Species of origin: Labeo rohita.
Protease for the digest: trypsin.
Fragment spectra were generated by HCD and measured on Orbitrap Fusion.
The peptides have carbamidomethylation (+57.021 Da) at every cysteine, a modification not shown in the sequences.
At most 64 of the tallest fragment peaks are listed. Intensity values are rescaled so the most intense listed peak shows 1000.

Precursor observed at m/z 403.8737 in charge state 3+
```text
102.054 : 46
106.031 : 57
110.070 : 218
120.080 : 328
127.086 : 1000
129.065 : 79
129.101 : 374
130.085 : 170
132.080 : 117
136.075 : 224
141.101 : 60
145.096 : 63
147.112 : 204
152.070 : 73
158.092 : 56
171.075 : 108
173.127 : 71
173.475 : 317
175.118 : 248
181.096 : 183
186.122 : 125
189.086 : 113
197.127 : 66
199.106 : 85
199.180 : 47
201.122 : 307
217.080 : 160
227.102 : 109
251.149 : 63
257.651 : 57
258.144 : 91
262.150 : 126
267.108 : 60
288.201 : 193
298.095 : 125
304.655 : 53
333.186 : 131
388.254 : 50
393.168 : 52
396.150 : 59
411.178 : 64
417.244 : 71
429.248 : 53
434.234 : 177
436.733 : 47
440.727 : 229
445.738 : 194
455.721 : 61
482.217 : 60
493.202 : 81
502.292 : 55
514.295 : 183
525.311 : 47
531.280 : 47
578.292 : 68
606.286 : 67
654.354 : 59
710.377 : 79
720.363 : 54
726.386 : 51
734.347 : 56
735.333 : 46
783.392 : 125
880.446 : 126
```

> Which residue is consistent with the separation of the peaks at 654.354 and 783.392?
Gap: 129.038 | Match: glutamate (E) | Residue mass: 129.043

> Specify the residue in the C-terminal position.
Lysine [K].

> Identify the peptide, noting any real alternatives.
TDIPEEHLQK
Conf.: secure

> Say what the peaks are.
immonium E 102.054
immonium H 110.070
y1-H2O 129.101
y1-NH3 130.085
y1 147.112
a2 189.086
b2 217.080
y2-NH3 258.144
y3 388.254
y7^2 440.727
y4 525.311
y5 654.354
y6 783.392
y7 880.446

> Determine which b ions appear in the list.
b2.